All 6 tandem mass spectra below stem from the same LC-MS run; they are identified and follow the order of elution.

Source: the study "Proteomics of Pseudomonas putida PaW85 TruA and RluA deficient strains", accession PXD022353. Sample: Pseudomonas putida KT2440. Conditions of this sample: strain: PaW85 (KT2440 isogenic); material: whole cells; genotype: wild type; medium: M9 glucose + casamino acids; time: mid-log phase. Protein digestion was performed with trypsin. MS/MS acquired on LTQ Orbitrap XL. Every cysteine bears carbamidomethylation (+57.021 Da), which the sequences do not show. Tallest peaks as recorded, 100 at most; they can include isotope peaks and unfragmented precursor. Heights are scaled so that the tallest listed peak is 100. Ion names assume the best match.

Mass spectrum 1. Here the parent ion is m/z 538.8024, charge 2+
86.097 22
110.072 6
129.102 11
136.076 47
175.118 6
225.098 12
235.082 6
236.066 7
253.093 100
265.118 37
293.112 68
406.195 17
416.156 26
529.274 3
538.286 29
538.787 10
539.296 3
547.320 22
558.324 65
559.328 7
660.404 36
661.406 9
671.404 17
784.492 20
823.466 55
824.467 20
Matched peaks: b2 = 293.112; y5 = 558.324; immonium Y = 136.076; a2 = 265.118; immonium L/I = 86.097; y7 = 784.492; y6 = 671.404; b3 = 406.195; y1-H2O = 129.102; y5 M+1 = 559.328
Best match: YEILPGKEK - probable
Formula: C50H81N11O15
Calculated monoisotopic mass: 1075.5914 Da
Looks chimeric with: DHYLTAVTR (2+, m/z 538.28): y1 = 175.118; b2 = 253.093; b3 = 416.156; y5 = 547.320; y6 = 660.404; y7 = 823.466

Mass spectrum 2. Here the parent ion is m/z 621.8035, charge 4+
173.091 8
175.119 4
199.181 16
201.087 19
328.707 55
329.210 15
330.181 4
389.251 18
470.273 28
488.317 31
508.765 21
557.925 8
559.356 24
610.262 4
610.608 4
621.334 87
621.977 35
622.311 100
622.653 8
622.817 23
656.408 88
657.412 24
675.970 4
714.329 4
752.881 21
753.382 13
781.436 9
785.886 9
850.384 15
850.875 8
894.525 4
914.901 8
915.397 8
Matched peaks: y6 = 656.408; y6++ = 328.707; y4 = 488.317; y5 = 559.356; y6 M+1 = 657.412; b2 = 201.087; y3 = 389.251; b14++ = 850.384; y6++ M+1 = 329.210; a2 = 173.091; b15++ = 914.901; b15++ M+1 = 915.397; b15+++ = 610.262; y1 = 175.119
Best match: AELKQTMDDVCRDHEPAVITR - probable
Formula: C102H170N32O36S2
Calculated monoisotopic mass: 2483.1897 Da

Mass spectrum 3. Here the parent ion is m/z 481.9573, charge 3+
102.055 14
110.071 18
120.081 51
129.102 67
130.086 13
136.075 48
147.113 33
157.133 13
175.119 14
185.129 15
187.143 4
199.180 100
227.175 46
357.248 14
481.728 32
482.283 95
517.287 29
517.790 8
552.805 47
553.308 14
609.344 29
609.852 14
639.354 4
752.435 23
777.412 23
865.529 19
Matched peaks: a2 = 199.180; y1-H2O = 129.102; immonium F = 120.081; y11++ = 552.805; b2 = 227.175; y1 = 147.113; y12++ = 609.344; y10++ = 517.287; y7 = 777.412; internal IA = 185.129; y3 = 357.248; y11++ M+1 = 553.308; internal IA-CO = 157.133; y1-NH3 = 130.086; y10++ M+1 = 517.790
Best match: LLIAAGKDFSAPIK - probable
Formula: C68H114N16O18
Calculated monoisotopic mass: 1442.8497 Da

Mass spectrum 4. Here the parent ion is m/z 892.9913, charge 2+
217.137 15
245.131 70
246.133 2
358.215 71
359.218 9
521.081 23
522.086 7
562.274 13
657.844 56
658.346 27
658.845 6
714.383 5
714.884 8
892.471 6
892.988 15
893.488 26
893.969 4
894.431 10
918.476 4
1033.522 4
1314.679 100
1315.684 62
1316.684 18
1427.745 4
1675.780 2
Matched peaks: y12 = 1314.679; b3 = 358.215; b2 = 245.131; y12 M+1 = 1315.684; y12++ = 657.844; y12++ M+1 = 658.346; parent++ M+1 = 893.488; y12 M+2 = 1316.684; parent++ = 892.988; a2 = 217.137; y5 = 562.274; b3 M+1 = 359.218; y13++ M+1 = 714.884; y12++ M+2 = 658.845; y13++ = 714.383; y8 = 918.476; b2 M+1 = 246.133
Best match: MLIIPAIDLKDGACVR - probable
Formula: C78H137N21O22S2
Calculated monoisotopic mass: 1783.9688 Da

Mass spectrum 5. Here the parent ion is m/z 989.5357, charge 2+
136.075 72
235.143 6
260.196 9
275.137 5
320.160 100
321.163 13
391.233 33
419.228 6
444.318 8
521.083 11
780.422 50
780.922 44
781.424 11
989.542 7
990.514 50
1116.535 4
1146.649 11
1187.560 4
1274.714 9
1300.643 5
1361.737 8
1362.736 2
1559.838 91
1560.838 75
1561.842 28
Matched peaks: b3 = 320.160; y15 = 1559.838; y15 M+1 = 1560.838; immonium Y = 136.075; y15++ = 780.422; y15++ M+1 = 780.922; a4 = 391.233; y15 M+2 = 1561.842; b3 M+1 = 321.163; y15++ M+2 = 781.424; y10 = 1146.649; y12 = 1274.714; y2 = 260.196; y13 = 1361.737; y4 = 444.318; b4 = 419.228; y13 M+1 = 1362.736
Best match: VGYVPTSGAFQEQAVAILK - probable
Formula: C91H144N22O27
Calculated monoisotopic mass: 1977.0571 Da

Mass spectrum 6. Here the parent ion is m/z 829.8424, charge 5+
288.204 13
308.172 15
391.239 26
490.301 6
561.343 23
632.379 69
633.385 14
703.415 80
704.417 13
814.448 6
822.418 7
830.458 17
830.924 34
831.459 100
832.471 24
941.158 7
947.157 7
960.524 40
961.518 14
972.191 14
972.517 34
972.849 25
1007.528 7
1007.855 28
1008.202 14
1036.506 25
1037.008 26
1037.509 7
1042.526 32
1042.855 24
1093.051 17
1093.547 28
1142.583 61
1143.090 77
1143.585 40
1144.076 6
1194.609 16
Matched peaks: b10 = 831.459; y7 = 703.415; b23++ M+1 = 1143.090; y6 = 632.379; b23++ = 1142.583; y9 = 960.524; b23++ M+2 = 1143.585; y18-NH3++ = 972.517; b22++ M+1 = 1093.547; b21++ M+1 = 1037.008; y3 = 391.239; b21++ = 1036.506; y5 = 561.343; b22++ = 1093.051; y11 = 1194.609; b3 = 308.172; y6 M+1 = 633.385; y7 M+1 = 704.417; b21++ M+2 = 1037.509; y4 = 490.301; y8-NH3 = 814.448
Best match: VAHAGGPLGAYSEVHTLPEANLVKLPDTISFEQAAAVMLK - probable
Formula: C187H298N48O56S
Calculated monoisotopic mass: 4144.1667 Da